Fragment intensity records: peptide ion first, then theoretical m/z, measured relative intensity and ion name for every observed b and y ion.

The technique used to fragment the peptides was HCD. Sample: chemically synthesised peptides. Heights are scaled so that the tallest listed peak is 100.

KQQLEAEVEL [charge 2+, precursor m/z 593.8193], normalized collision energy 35
132.1019  50 y1, 257.1608  6 b2, 261.1445  10 y2, 314.1767  7 b5++
349.6952  2 b6++, 360.2129  2 y3, 385.2194  10 b3, 414.2165  5 b7++
498.3035  11 b4, 627.3461  21 b5, 698.3832  33 b6, 827.4258  100 b7
926.4942  38 b8, 1055.5367  11 b9

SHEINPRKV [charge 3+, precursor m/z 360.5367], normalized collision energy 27
118.0863  14 y1, 225.0982  99 b2, 250.1712  20 y4++, 354.1408  72 b3
428.2560  35 y7++, 467.2249  44 b4, 499.3351  100 y4, 613.3780  25 y5

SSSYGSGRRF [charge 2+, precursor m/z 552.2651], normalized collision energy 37
166.0863  8 y1, 175.0713  89 b2, 262.1034  23 b3, 322.1874  22 y2
340.1854  14 y6++, 421.7170  23 y7++, 465.2330  56 y8++, 469.7256  100 b9++
508.7491  44 y9++, 679.3634  37 y6, 782.3428  21 b8, 842.4268  16 y7
929.4588  19 y8

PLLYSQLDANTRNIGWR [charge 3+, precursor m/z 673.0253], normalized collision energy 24
175.1190  1 y1, 211.1441  42 b2, 324.2282  24 b3, 418.2197  1 y3
487.2915  5 b4, 508.7729  1 y8++, 544.2914  14 y9++, 574.3235  2 b5
601.8049  6 y10++, 645.3467  1 y5, 658.3469  11 y11++, 702.3821  1 b6
722.3762  11 y12++, 765.8922  46 y13++, 815.4662  1 b7, 847.4239  82 y14++
903.9659  100 y15++, 930.4931  2 b8, 960.5079  18 y16++

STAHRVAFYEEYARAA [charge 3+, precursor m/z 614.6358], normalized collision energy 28
161.0921  26 y2, 189.0870  22 b2, 276.1505  9 y5++, 277.1457  11 b5++
317.1932  14 y3, 326.6799  20 b6++, 340.6718  2 y6++, 362.1985  74 b7++
388.2303  44 y4, 397.1830  6 b4, 405.1931  3 y7++, 435.7327  91 b8++
486.7247  11 y8++, 517.2643  55 b9++, 551.2936  82 y5, 553.2841  10 b5
560.2589  4 y9++, 581.7856  85 b10++, 646.3069  50 b11++, 652.3525  6 b6
680.3362  96 y6, 723.3622  46 y12++, 723.3896  46 b7, 727.8386  10 b12++
763.3572  4 b13++, 791.8917  56 y13++, 809.3788  85 y7, 827.4102  100 y14++
841.4077  2 b14++, 870.4581  42 b8, 876.9263  1 b15++, 877.9341  5 y15++
972.4421  37 y8, 1033.5214  10 b9, 1119.5105  14 y9, 1162.5640  6 b10
1190.5476  5 y10, 1289.6161  2 y11, 1291.6066  3 b11

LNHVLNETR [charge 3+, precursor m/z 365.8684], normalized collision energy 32
175.1190  47 y1, 228.1343  4 b2, 276.1666  97 y2, 365.1932  100 b3
405.2092  58 y3, 434.7354  15 y7++, 464.2616  47 b4, 491.7569  13 y8++
519.2521  93 y4, 577.3456  10 b5, 632.3362  43 y5, 731.4046  39 y6

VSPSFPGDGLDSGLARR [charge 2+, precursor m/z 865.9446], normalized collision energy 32
175.1190  28 y1, 187.1077  3 b2, 472.7672  100 y9++, 515.3412  3 y4
518.2609  15 b5, 530.2807  5 y10++, 607.3178  41 y12++, 659.3947  86 y6
680.8521  12 y13++, 724.3680  4 y14++, 772.8944  79 y15++, 787.3621  20 b8
816.4105  18 y16++, 944.5272  70 y9, 1072.4945  15 b11, 1213.6284  21 y12

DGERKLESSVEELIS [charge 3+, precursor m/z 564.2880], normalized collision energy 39
106.0499  100 y1, 173.0557  5 b2, 219.1339  48 y2, 302.0983  6 b3
414.7141  12 b7++, 458.1994  9 b4, 501.7462  15 b9++, 551.2804  23 b10++
586.2944  15 b5, 615.8017  67 b11++, 680.3230  71 b12++, 699.3784  20 b6
736.8650  7 b13++, 828.4210  38 b7, 915.4531  12 b8, 1002.4850  13 b9
1101.5535  12 b10, 1230.5961  8 b11, 1359.6387  9 b12

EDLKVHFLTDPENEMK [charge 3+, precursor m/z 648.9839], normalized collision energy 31
147.1128  26 y1, 245.0768  22 b2, 278.1533  20 y2, 358.1609  2 b3
361.6952  6 b6++, 374.1707  30 y6++, 407.1959  5 y3, 431.6842  2 y7++
435.2294  11 b7++, 491.7715  4 b8++, 521.2388  12 y4, 585.3243  6 b5
599.8088  12 b10++, 650.2814  7 y5, 680.8137  9 y11++, 712.8564  4 b12++
722.3832  22 b6, 747.3342  100 y6, 769.8779  3 b13++, 794.3954  8 y13++
850.9374  5 y14++, 862.3611  19 y7, 869.4516  8 b7, 908.4509  13 y15++
963.4088  40 y8, 982.5356  3 b8, 1076.4928  15 y9, 1198.6102  3 b10
1223.5613  6 y10

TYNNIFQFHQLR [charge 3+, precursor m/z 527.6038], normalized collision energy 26
175.1190  2 y1, 265.1183  14 b2, 277.1639  1 y4++, 288.2030  2 y2
350.6981  2 y5++, 379.1612  1 b3, 414.7274  2 y6++, 416.2616  4 y3
488.2616  23 y7++, 493.2041  2 b4, 544.8036  11 y8++, 553.3205  7 y4
601.8251  16 y9++, 606.2882  2 b5, 658.8466  100 y10++, 700.3889  8 y5
740.3782  11 y11++, 753.3566  1 b6, 828.4475  6 y6, 881.4152  1 b7
975.5159  14 y7, 1088.6000  2 y8